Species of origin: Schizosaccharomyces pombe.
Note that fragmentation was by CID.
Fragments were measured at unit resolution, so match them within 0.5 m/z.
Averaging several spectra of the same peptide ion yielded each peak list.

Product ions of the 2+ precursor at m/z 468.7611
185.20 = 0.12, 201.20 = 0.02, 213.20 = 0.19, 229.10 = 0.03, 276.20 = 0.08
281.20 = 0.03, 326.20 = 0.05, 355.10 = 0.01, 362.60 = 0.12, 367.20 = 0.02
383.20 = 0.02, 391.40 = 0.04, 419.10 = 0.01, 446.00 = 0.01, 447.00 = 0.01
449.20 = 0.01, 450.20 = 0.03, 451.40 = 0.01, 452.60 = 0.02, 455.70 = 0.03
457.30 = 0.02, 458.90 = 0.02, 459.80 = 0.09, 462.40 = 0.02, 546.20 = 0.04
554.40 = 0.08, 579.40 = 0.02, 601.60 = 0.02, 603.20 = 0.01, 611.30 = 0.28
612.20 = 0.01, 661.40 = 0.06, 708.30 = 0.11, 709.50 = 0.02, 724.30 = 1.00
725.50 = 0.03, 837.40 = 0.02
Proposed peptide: VIIGYDTR
Chance of being right: 99%
PTMs: none | Elemental formula: C42H69N11O13 | Calculated monoisotopic mass: 935.5076 Da | Matched intensity: 81% | Protein match: Phosphoacetylglucosamine mutase 1 (SPAC13C5.05c, Q09687) | Location: 107-114 | Order not shown by the fragments: T7-R8
Fragment assignments:
ion	m/z
y6+	724.30
y5+	611.30
b2+	213.20
a2+	185.20
y6++	362.60
precursor-H2O++	459.80
y2+	276.20
y4+	554.40
b6+	661.40
b3+	326.20
y3+	391.40
b5+	546.20
b4+	383.20
y7+	837.40
y5+ isotope	612.20